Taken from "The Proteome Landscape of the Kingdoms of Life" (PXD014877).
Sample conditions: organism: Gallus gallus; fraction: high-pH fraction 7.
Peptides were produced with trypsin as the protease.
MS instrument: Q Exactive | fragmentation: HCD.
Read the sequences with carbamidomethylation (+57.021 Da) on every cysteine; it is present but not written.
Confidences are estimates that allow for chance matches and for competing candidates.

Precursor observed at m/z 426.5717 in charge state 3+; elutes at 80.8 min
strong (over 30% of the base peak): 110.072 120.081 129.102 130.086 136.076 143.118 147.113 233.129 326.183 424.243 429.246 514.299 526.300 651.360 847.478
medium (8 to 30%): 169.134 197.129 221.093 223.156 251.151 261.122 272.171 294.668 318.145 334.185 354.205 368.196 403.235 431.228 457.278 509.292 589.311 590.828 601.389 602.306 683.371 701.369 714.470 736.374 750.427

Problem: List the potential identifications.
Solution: PYGLPVHGGPGVK - very strong

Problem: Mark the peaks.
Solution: y(1) +K (147.11) | y(5) (457.28) | y(6) +G (514.30) | y(7) +H (651.36) | y(7)^2 (326.18) | y(8) +V (750.43) | y(9) +P (847.48) | y(9)^2 (424.24) | y(11)^2 +GL (509.29) | y(12)^2 +Y (590.83) | b(2) +PY (261.12) | b(3) +G (318.15) | b(4) +L (431.23) | y(1)-H2O (129.10) | y(1)-NH3 (130.09) | a(2) (233.13) | a(4) (403.24) | PV-CO internal (169.13) | PV internal (197.13) | YG internal (221.09) | PVH internal (334.19) | imm(H) (110.07) | imm(Y) (136.08)

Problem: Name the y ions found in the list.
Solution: y1, y5, y6, y7, y8, y9, y11 and y12.

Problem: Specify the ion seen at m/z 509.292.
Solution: What appears at m/z 509.292 is y(11)^2, namely the last 11 residues (GLPVHGGPGVK), charge 2+.